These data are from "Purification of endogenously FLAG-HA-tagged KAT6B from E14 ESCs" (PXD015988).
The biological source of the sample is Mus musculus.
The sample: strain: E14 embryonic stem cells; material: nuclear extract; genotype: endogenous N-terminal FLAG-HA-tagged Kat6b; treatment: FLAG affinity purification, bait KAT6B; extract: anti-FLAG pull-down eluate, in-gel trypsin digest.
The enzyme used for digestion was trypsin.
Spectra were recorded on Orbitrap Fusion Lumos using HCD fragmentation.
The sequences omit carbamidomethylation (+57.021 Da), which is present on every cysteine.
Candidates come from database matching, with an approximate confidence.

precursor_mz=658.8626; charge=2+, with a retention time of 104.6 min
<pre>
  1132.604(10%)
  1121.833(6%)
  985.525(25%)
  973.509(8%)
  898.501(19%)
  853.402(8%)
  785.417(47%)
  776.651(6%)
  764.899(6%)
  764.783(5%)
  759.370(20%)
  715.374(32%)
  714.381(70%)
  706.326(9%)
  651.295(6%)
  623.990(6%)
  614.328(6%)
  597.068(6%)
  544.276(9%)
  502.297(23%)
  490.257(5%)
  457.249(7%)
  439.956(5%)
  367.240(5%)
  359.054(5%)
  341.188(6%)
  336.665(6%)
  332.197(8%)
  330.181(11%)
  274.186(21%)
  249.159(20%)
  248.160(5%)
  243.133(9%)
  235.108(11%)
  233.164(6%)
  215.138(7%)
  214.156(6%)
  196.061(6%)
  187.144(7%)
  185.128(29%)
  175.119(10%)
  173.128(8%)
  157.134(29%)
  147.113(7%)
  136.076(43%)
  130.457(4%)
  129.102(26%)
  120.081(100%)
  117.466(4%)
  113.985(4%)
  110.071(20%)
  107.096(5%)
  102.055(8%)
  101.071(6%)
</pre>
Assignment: ALFSLAPDVEVR
How sure: 99%
Molecular formula: C60H97N15O18 | Theoretical neutral mass: 1315.7136 Da | Error: -2.2 ppm | Bond coverage: 8 of 11 | Precursor neutral mass: 1315.711 Da | Order taken from the database: A1-L2, P7-D8, V9-E10
Matched peaks:
175.119	y1
274.186	y2
502.297	y4
714.381	y6
785.417	y7
898.501	y8
985.525	y9
1132.604	y10
185.128	b2
332.197	b3
157.134	a2
235.108	FS internal
102.055	imm E
120.081	imm F